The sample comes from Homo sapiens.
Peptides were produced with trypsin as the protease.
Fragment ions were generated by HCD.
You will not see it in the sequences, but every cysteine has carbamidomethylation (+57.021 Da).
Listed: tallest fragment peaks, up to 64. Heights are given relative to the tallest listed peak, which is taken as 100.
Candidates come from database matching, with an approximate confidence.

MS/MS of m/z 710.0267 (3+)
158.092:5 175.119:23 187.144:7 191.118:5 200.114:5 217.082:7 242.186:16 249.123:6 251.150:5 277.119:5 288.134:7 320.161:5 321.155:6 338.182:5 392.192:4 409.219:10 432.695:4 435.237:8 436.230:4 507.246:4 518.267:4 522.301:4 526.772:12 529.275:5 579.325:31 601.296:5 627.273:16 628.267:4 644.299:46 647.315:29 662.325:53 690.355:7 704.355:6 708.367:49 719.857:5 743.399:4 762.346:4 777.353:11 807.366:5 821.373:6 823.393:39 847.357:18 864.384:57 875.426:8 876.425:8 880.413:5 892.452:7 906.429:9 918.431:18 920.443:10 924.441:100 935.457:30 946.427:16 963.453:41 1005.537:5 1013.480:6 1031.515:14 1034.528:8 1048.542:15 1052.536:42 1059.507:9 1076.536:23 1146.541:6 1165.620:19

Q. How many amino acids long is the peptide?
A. 18 residues long.

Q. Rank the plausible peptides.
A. [+43.0058]-RLSEDYGVLKTDEGIAYR
Assignment confidence: 0.99

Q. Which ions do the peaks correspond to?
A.
m/z 175.119: y1
m/z 338.182: y2
m/z 409.219: y3
m/z 522.301: y4
m/z 579.325: y5
m/z 708.367: y6
m/z 823.393: y7
m/z 924.441: y8
m/z 1052.536: y9
m/z 526.772: y9++
m/z 1165.620: y10
m/z 200.114: b1
m/z 529.275: b4
m/z 644.299: b5
m/z 807.366: b6
m/z 864.384: b7
m/z 432.695: b7++
m/z 963.453: b8
m/z 1076.536: b9
m/z 158.092: y1-NH3
m/z 321.155: y2-NH3
m/z 392.192: y3-NH3
m/z 690.355: y6-H2O
m/z 906.429: y8-H2O
m/z 1034.528: y9-H2O
m/z 627.273: b5-NH3
m/z 847.357: b7-NH3
m/z 946.427: b8-NH3
m/z 1059.507: b9-NH3
m/z 935.457: a8
m/z 1048.542: a9
m/z 704.355: precursor-NH3+++
m/z 217.082: internal SE
m/z 242.186: internal LK
m/z 320.161: internal YGV

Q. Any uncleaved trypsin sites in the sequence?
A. Uncut after R1 and K10; total 2.

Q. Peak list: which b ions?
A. b1, b4, b5, b6, b7, b8 and b9.

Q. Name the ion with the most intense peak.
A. m/z 924.441 = y8; the last 8 residues (TDEGIAYR), charge 1+.

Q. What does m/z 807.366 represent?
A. m/z 807.366 is assigned as b6, that is, the first 6 residues (RLSEDY), charge 1+.